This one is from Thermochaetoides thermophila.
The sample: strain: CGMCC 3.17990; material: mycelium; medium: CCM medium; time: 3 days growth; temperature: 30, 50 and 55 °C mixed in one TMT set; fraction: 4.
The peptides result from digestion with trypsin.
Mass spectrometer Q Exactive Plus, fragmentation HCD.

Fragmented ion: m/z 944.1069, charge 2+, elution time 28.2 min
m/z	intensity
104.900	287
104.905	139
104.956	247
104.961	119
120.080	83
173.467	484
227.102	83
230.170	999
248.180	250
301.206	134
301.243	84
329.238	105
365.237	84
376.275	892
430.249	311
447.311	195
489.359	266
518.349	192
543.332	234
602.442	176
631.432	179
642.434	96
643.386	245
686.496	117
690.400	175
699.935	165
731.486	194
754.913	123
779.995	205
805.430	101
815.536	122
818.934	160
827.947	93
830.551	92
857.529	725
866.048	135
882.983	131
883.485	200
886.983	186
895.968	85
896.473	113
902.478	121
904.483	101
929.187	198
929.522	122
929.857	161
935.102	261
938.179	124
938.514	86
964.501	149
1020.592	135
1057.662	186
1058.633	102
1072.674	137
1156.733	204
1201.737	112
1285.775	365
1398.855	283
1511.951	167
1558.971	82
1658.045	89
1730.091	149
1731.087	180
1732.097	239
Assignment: [TMT6plex]-VK[TMT6plex]EELVEIIK[TMT6plex]
Probability correct: 99%
Not ruled out: none close
Elemental formula: C79[13C]12H158N15[15N]3O23
Calculated mass: 1886.2061 Da
Precursor mass error: -3.6 ppm
Share of listed intensity explained: 42%
Bond coverage: 8 of 9
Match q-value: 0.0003
Order taken from the database: E4-L5
Fragment matches: 376.275 -> y1, 489.359 -> y2, 602.442 -> y3, 731.486 -> y4, 830.551 -> y5, 1072.674 -> y7, 1558.971 -> y9, 779.995 -> y9(2+), 329.238 -> b1, 686.496 -> b2, 815.536 -> b3, 1057.662 -> b5, 1156.733 -> b6, 1285.775 -> b7, 643.386 -> b7(2+), 1398.855 -> b8, 699.935 -> b8(2+), 1511.951 -> b9, 301.243 -> a1, 935.102 -> precursor-H2O(2+), 230.170 -> tag ion